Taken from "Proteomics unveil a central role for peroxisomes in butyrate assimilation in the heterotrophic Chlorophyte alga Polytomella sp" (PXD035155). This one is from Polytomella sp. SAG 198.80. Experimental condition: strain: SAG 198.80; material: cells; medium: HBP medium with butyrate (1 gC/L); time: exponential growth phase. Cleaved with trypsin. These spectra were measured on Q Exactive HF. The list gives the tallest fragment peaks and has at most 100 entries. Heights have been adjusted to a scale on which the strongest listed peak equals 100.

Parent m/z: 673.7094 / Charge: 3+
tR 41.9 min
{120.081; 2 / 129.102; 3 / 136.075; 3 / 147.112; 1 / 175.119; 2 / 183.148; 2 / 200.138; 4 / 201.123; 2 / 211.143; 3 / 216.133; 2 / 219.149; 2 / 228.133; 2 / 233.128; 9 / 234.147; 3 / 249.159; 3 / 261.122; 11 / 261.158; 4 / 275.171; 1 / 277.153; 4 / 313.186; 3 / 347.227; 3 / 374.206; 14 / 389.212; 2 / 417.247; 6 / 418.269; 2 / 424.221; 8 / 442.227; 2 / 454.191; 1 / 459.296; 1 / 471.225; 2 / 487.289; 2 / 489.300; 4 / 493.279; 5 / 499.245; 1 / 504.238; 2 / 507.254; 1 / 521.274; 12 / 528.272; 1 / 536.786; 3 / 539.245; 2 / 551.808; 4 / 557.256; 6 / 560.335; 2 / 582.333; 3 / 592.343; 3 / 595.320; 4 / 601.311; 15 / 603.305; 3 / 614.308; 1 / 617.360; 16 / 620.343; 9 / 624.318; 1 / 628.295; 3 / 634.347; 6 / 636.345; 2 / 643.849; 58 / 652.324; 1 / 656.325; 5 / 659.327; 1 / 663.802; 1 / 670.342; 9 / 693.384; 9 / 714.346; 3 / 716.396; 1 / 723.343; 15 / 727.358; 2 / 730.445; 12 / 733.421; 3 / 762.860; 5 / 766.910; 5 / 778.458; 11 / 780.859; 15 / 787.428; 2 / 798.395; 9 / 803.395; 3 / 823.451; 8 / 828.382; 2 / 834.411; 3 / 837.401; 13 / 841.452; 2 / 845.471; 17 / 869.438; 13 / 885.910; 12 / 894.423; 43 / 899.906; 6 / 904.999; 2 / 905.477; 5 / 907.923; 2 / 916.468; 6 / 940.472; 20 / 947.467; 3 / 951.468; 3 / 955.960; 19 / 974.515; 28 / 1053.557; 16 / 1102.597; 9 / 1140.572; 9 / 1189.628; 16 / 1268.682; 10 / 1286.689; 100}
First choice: IPYIFVPSKEDLGAAALSK
Certainty: near certain
Also possible: none in contention
Molecular formula: C95H151N21O27 | Calculated mass: 2018.1088 Da | Precursor mass error: -1.2 ppm | Matched intensity: 57% | Source protein: H/ACA ribonucleoprotein complex subunit 2 (PPAR00522_LOCUS16426, A0A7S0VCD9) | Position in protein: 88-106 | Neutral mass: 2018.106 Da | Residues whose order the peaks leave open: I1-P2
Peak annotations: {"imm(F)": 120.081, "y(1)-H2O": 129.102, "imm(Y)": 136.075, "y(1)": 147.112, "a(2)": 183.148, "y(4)-NH3++": 201.123, "b(2)": 211.143, "y(2)-H2O": 216.133, "int. PY-CO": 233.128, "y(2)": 234.147, "int. YI-CO": 249.159, "int. PY": 261.122, "int. IF": 261.158, "int. YI": 277.153, "int. PSK": 313.186, "y(3)": 347.227, "b(3)": 374.206, "y(4)": 418.269, "int. YIF": 424.221, "int. PSKE": 442.227, "a(4)": 459.296, "b(4)": 487.289, "y(5)": 489.300, "int. PYIF": 521.274, "y(11)++": 551.808, "int. PSKED": 557.256, "y(6)": 560.335, "y(12)++": 595.320, "y(7)": 617.360, "int. PYIFV": 620.343, "b(11)-H2O++": 636.345, "y(13)++": 643.849, "int. PSKEDL": 670.342, "y(14)++": 693.384, "y(8)": 730.445, "b(6)": 733.421, "y(15)++": 766.910, "y(16)++": 823.451, "y(9)": 845.471, "y(17)++": 904.999, "y(10)": 974.515, "y(11)": 1102.597, "y(12)": 1189.628, "y(13)-H2O": 1268.682, "y(13)": 1286.689}
Apparently also in the isolation window: NLNLDEDEREALADLER, charge 3, m/z 672.33; its peaks: y(1) 175.119, b(2) 228.133, y(3) 417.247, y(5) 603.305, y(7) 787.428, y(8) 916.468